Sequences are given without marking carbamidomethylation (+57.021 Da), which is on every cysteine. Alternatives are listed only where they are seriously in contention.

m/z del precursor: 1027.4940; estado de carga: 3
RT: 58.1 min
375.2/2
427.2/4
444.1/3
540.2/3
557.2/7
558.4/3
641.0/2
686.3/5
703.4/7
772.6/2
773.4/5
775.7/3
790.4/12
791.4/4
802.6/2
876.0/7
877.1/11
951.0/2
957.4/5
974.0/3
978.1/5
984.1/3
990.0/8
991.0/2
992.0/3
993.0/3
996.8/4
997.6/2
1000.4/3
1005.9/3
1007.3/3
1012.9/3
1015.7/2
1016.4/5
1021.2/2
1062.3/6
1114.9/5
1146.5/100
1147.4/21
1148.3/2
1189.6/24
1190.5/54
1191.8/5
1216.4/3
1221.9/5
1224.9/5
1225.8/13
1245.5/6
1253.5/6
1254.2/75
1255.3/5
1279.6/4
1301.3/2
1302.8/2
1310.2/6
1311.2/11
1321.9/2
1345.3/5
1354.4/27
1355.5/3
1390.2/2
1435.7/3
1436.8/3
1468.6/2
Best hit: NPYSLGASPAGPAFGGSPATSM(+15.99)EDASEVIRK [high, 90%]
Elemental formula: C132H206N36O47S; Monoisotopic mass: 3079.4557 Da; Mass error: +1.5 ppm; Cleavages seen: 7 of 30; Source protein: Kinesin-like protein KIF21B (Kif21b, Q9QXL1); Species: Mus musculus; Precursor neutral mass: 3079.460 Da; Residues the ladder does not order: N1-Y3, L5-A7, P9-A10, G11-F14, G15-D24, A25-K31
Labelled peaks: 375.2 is b3 | 686.3 is b7-NH3 | 703.4 is b7 | 773.4 is b8-NH3 | 790.4 is b8 | 791.4 is b8 13C | 802.6 is y7 | 876.0 is y17 2+ | 1062.3 is y21 2+ | 1146.5 is y23 2+ | 1189.6 is y24 2+ | 1310.2 is y27 2+

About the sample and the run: Material from Mus musculus was analysed. Sample details: material: brain cortex; time: embryonic day 18. enzyme=trypsin. Data were collected with CID fragmentation on Orbitrap Exploris 480. Fragment masses are of low resolution, good to about 0.5 m/z.